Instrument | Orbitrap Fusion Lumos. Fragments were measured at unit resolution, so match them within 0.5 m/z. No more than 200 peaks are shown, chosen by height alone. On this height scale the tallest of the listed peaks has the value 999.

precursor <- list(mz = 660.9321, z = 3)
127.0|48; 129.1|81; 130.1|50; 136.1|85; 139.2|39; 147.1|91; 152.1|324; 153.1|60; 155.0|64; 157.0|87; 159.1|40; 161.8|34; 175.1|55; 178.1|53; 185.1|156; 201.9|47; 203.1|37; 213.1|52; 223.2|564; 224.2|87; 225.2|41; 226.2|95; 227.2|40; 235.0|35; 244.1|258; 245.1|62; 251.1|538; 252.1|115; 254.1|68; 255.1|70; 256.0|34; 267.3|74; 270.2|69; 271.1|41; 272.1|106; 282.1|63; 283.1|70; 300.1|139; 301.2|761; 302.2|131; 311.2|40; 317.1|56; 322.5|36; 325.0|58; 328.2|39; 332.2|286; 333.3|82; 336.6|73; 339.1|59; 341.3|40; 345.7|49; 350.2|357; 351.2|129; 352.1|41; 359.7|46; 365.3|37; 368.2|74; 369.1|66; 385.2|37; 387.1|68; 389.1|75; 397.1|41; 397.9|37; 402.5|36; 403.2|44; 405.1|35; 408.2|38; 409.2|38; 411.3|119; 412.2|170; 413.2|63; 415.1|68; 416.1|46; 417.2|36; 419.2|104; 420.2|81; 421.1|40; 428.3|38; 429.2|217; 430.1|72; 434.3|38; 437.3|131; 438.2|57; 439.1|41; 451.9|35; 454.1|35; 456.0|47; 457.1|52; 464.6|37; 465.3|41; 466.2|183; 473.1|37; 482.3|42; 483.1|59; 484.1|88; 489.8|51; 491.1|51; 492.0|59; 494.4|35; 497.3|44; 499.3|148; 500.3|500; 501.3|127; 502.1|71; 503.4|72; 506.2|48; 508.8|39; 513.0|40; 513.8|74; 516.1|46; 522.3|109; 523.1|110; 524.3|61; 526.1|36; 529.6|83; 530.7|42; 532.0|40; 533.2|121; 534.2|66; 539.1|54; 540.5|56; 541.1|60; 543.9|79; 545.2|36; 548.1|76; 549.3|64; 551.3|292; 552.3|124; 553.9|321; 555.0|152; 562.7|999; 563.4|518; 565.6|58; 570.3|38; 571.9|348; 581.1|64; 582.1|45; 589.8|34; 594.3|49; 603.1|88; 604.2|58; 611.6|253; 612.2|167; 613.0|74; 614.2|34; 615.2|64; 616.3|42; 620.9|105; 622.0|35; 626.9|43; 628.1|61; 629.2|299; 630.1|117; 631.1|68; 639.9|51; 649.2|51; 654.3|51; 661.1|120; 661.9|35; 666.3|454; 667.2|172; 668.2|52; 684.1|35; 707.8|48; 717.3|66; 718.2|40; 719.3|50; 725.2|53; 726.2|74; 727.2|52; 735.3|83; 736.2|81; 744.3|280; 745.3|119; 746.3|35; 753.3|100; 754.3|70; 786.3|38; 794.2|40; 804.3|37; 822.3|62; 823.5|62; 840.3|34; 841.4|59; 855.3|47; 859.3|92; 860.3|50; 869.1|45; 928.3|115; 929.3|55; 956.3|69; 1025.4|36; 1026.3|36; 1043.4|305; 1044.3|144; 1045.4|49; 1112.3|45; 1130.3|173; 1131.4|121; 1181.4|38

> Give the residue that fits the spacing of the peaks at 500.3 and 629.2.
The observed gap, 128.9, agrees with the residue mass of glutamate (E), 129.0.

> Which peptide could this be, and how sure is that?
HIVSNDSSDS(+79.97)DDEAQGPK
Confidence: probable, 95%

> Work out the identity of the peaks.
147.1	y1 +K
244.1	y2 +P
301.2	y3 +G
429.2	y4 +Q
500.3	y5 +A
629.2	y6 +E
744.3	y7 +D
859.3	y8 +D
251.1	b2 +HI
350.2	b3 +V
437.3	b4 +S
551.3	b5 +N
666.3	b6 +D
753.3	b7 +S
412.2	y4-NH3
612.2	y6-NH3
1043.4	y10-H3PO4
522.3	y10-H3PO4++
332.2	b3-H2O
419.2	b4-H2O
533.2	b5-H2O
735.3	b7-H2O
223.2	a2
413.2	y4-NH3 isotope
501.3	y5 isotope
552.3	b5 isotope
630.1	y6 isotope
667.2	b6 isotope
745.3	y7 isotope
860.3	y8 isotope
1044.3	y10-H3PO4 isotope

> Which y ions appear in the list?
y1, y2, y3, y4, y5, y6, y7 and y8.

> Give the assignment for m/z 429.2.
The peak at m/z 429.2 comes from y4, that is, the last 4 residues (QGPK), charge 1+.